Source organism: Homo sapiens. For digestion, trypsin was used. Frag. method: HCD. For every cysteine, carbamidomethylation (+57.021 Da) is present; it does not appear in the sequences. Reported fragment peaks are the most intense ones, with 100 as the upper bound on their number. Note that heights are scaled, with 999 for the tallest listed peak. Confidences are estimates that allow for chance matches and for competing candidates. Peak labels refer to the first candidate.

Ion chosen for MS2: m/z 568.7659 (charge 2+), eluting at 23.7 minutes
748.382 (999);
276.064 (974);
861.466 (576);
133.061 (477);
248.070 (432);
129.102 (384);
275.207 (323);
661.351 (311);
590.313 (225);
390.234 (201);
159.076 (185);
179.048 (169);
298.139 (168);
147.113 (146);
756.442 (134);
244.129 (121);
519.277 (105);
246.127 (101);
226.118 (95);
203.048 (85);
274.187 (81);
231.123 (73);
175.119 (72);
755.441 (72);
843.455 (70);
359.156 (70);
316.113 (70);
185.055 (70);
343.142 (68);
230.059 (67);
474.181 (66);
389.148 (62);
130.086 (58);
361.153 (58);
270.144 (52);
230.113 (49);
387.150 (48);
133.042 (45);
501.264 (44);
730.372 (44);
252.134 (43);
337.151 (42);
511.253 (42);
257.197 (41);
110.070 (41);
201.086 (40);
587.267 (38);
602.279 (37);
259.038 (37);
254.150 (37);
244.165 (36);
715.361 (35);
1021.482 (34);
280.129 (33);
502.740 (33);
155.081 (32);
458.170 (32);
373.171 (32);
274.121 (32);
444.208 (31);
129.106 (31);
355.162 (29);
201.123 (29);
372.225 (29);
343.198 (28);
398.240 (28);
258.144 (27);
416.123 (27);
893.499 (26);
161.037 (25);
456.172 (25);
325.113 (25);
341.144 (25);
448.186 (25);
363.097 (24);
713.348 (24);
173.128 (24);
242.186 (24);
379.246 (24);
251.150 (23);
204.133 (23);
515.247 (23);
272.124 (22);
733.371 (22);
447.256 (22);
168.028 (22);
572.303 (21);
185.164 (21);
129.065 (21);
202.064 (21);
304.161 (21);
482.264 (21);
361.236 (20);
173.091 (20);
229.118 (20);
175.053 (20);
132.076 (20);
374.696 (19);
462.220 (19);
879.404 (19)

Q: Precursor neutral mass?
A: 1135.517 Da, the result of (m/z minus 1.00728) times 2.

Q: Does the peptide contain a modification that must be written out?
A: Yes, it carries deamidation on N1.

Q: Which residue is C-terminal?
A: It is lysine (K).

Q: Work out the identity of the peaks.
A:
- y7, 748.382
- b2, 276.064
- y8, 861.466
- a2, 248.070
- y1-H2O, 129.102
- y2, 275.207
- y6, 661.351
- y5, 590.313
- y3, 390.234
- int SA, 159.076
- y1, 147.113
- int DK, 244.129
- y4, 519.277
- int CL-CO, 246.127
- y8-H2O, 843.455
- int SAAE, 359.156
- int AED, 316.113
- b3, 389.148
- y1-NH3, 130.086
- a3, 361.153
- int SAA, 230.113
- int AAED, 387.150
- imm C(cam), 133.042
- y4-H2O, 501.264
- y7-H2O, 730.372
- y9++, 511.253
- y2-H2O, 257.197
- int AE, 201.086
- b2-NH3, 259.038
- y9-NH3++, 502.740
- b4-H2O, 458.170
- int EDK, 373.171
- int CL, 274.121
- int AEDK, 444.208
- int EDK-H2O, 355.162
- int LS, 201.123
- y3-H2O, 372.225
- int LSAA, 343.198
- int LS-CO, 173.128
- int AAE, 272.124
- y5-H2O, 572.303
- int AE-CO, 173.091
- y7++, 374.696

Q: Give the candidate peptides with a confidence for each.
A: N[Deamidated]CLSAAEDKK
Match confidence: 0.99
Other contenders: none found

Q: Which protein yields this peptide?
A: Core histone macro-H2A.2 (MACROH2A2, Q9P0M6), residues 296 to 305.

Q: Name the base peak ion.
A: The ion y7 gives the peak at m/z 748.382; it corresponds to the last 7 residues (SAAEDKK), charge 1+.

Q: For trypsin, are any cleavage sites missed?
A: The chain stayed uncut after K9, which makes 1.

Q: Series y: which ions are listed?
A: y1, y2, y3, y4, y5, y6, y7, y8 and y9.